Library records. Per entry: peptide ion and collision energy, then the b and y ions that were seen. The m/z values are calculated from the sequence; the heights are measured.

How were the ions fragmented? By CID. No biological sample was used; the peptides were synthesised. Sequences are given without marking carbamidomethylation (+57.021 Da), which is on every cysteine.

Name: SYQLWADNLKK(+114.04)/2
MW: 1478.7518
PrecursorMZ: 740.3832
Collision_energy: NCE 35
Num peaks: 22
251.10 20 b2
261.16 150 y1
379.16 90 b3
389.25 130 y2
492.25 120 b4
494.76 10 y7++
502.33 60 y3
551.31 20 y8++
610.31 30 b10++
615.34 110 y9++
616.38 130 y4
678.32 120 b5
696.87 60 y10++
731.40 999 y5
749.36 30 b6
802.44 350 y6
864.39 70 b7
978.43 40 b8
988.52 370 y7
1091.52 150 b9
1101.61 140 y8
1219.61 180 b10

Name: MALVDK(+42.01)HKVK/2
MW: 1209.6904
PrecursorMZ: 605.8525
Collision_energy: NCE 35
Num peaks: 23
203.08 260 b2
246.18 160 y2
316.17 619 b3
341.22 30 y5++
374.28 140 y3
398.74 80 y6++
415.24 120 b4
448.27 200 y7++
483.27 190 b8++
504.81 999 y8++
511.34 210 y4
530.26 280 b5
532.80 949 b9++
540.33 470 y9++
681.44 719 y5
700.37 90 b6
796.47 949 y6
837.43 280 b7
895.54 679 y7
965.52 430 b8
1008.62 200 y8
1064.59 509 b9
1079.66 80 y9

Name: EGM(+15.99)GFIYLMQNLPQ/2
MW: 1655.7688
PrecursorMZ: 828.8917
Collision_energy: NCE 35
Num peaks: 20
244.13 230 y2
357.21 110 y3
391.13 30 b4
471.26 120 y4
538.20 40 b5
599.31 230 y5
651.28 240 b6
730.36 340 y6
814.34 310 b7
843.44 110 y7
927.43 280 b8
1006.50 360 y8
1058.47 250 b9
1119.59 80 y9
1186.53 130 b10
1266.66 30 y10
1300.57 80 b11
1323.68 20 y11
1413.65 999 b12
1510.71 170 b13

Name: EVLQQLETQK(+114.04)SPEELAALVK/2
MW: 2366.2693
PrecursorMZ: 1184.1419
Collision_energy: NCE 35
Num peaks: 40
359.27 30 y3
430.30 70 y4
470.26 30 b4
501.34 70 y5
598.32 50 b5
614.42 70 y6
699.86 30 b11++
711.40 110 b6
713.90 20 y12++
743.47 50 y7
748.39 30 b12++
812.91 40 b13++
828.94 20 y14++
840.45 140 b7
872.51 20 y8
877.43 20 b14++
885.49 20 y15++
941.49 140 b8
949.52 50 y16++
969.56 619 y9
1005.01 140 b17++
1013.54 50 y17++
1056.59 999 y10
1061.55 70 b18++
1069.55 260 b9
1111.09 50 b19++
1119.62 40 y19++
1298.73 450 y11
1311.69 170 b10
1398.72 110 b11
1426.79 150 y12
1495.78 10 b12
1527.84 430 y13
1624.82 20 b13
1656.88 280 y14
1753.86 50 b14
1769.96 140 y15
1866.94 40 b15
1898.02 20 y16
1937.98 30 b16

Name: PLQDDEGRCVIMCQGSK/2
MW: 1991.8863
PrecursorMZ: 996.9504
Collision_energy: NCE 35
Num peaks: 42
291.17 20 y3
339.20 120 b3
419.22 100 y4
454.23 150 b4
456.21 10 b8++
461.73 30 y8++
541.74 30 y9++
569.26 290 b5
579.26 310 y5
585.76 40 b10++
619.79 30 y10++
642.31 20 b11++
648.30 20 y11++
698.30 70 b6
707.83 10 b12++
710.30 809 y6
712.83 200 y12++
770.34 270 y13++
787.84 40 b13++
823.38 290 y7
827.85 70 y14++
851.87 80 b14++
880.38 60 b15++
891.88 280 y15++
911.42 140 b8
922.45 110 y8
923.90 50 b16++
948.42 200 y16++
1071.45 70 b9
1082.48 120 y9
1170.52 390 b10
1238.58 30 y10
1283.60 999 b11
1295.60 310 y11
1414.65 639 b12
1424.64 490 y12
1539.67 250 y13
1574.68 100 b13
1654.70 90 y14
1702.73 180 b14
1759.76 40 b15
1782.76 20 y15

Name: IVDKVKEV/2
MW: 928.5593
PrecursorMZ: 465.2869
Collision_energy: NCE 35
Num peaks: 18
213.16 240 b2
228.64 20 b4++
247.13 30 y2
301.70 20 y5++
328.19 80 b3
342.23 10 b6++
359.21 170 y6++
375.22 90 y3
406.75 350 b7++
408.74 250 y7++
456.28 160 b4
474.29 70 y4
555.35 140 b5
602.39 140 y5
683.45 110 b6
717.41 999 y6
812.49 40 b7
816.48 150 y7

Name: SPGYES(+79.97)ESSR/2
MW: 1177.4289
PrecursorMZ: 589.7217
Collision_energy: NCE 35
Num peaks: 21
175.12 130 y1
185.09 170 b2
242.11 220 b3
262.15 140 y2
323.12 20 y5++
349.18 410 y3
387.64 200 y6++
405.18 370 b4
469.17 80 y7++
478.23 250 y4
497.68 809 y8++
534.22 350 b5
546.21 999 y9++
645.22 350 y5
701.22 30 b6
774.27 290 y6
830.26 70 b7
917.29 50 b8
937.33 190 y7
994.35 500 y8
1004.32 50 b9

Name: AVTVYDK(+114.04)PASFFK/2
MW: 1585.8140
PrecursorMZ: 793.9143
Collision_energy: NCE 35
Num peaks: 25
272.16 80 b3
294.18 60 y2
371.23 70 b4
441.25 140 y3
469.76 50 y7++
527.27 20 y8++
528.28 150 y4
534.29 50 b5
599.32 50 y5
608.80 300 y9++
649.32 120 b6
658.34 180 y10++
696.37 999 y6
708.86 420 y11++
758.40 40 y12++
891.46 310 b7
938.51 490 y7
1053.54 569 y8
1059.55 60 b9
1146.58 70 b10
1216.60 779 y9
1293.65 50 b11
1315.67 80 y10
1416.72 50 y11
1440.72 40 b12

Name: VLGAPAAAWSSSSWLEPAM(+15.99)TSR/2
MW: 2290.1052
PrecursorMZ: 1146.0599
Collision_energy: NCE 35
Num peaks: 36
363.20 81 y3
438.27 23 b5
510.23 35 y4
580.35 105 b7
581.27 46 y5
651.38 221 b8
678.32 732 y6
684.32 23 y12++
807.37 302 y7
837.46 128 b9
856.39 35 y15++
891.91 35 y16++
920.45 163 y8
924.49 35 b10
975.95 999 y18++
1011.53 105 b11
1039.98 163 y20++
1096.53 105 y21++
1098.56 70 b12
1106.53 163 y9
1185.59 93 b13
1193.56 128 y10
1280.59 139 y11
1367.63 197 y12
1371.67 93 b14
1454.66 302 y13
1484.75 151 b15
1613.80 476 b16
1640.74 418 y14
1710.85 105 b17
1711.77 209 y15
1781.89 93 b18
1782.81 128 y16
1853.85 23 y17
1928.92 70 b19
1950.90 151 y18

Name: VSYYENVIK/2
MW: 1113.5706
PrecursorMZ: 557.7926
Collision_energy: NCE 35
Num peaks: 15
187.11 150 b2
260.20 50 y2
350.17 40 b3
359.27 20 y3
464.74 589 y7++
473.31 100 y4
508.26 70 y8++
513.23 60 b4
602.35 260 y5
642.28 30 b5
765.41 529 y6
855.39 30 b7
928.48 999 y7
968.47 70 b8
1015.51 250 y8

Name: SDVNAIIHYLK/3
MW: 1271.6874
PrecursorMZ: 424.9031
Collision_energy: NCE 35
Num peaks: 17
147.11 10 y1
203.07 230 b2
280.66 20 y4++
302.13 50 b3
337.21 40 y5++
393.75 70 y6++
416.18 50 b4
429.27 50 y7++
486.29 310 y8++
487.21 260 b5
535.82 999 y9++
560.32 40 y4
563.80 10 b10++
593.33 200 y10++
673.40 80 y5
786.49 30 y6
857.52 20 y7

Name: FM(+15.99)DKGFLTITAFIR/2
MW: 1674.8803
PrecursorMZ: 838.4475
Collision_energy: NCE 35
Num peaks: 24
295.11 57 b2
410.14 86 b3
435.27 57 y3
506.31 86 y4
538.23 57 b4
595.25 57 b5
607.36 257 y5
633.88 171 y11++
691.40 200 y12++
720.44 228 y6
742.32 143 b6
764.91 86 y13++
821.49 599 y7
855.41 114 b7
934.57 457 y8
956.45 57 b8
1069.54 86 b9
1081.64 285 y9
1138.66 999 y10
1170.59 29 b10
1241.62 29 b11
1266.76 86 y11
1381.78 143 y12
1501.78 29 b13

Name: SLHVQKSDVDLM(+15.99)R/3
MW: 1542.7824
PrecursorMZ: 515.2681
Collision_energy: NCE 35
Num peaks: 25
175.12 10 y1
201.12 20 b2
322.15 10 y2
325.17 10 y5++
338.18 80 b3
347.21 20 b6++
390.72 20 b7++
435.24 100 y3
437.25 40 b4
448.24 999 b8++
490.25 30 y8++
497.77 160 b9++
550.27 110 y4
554.28 50 y9++
555.28 60 b10++
565.31 40 b5
603.81 250 y10++
611.82 20 b11++
649.33 80 y5
672.34 200 y11++
685.34 10 b12++
693.40 30 b6
764.36 40 y6
851.39 30 y7
895.46 10 b8

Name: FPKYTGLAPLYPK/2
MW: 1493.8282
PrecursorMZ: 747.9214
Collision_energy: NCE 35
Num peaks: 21
244.17 110 y2
245.13 40 b2
373.22 70 b3
407.23 50 y3
536.29 140 b4
544.81 10 b10++
617.37 270 y5
626.34 999 b11++
637.33 70 b5
674.87 260 b12++
688.40 140 y6
694.36 40 b6
801.49 30 y7
807.44 80 b7
858.51 180 y8
878.48 160 b8
959.56 340 y9
1088.61 70 b10
1122.62 330 y10
1250.71 70 y11
1251.68 390 b11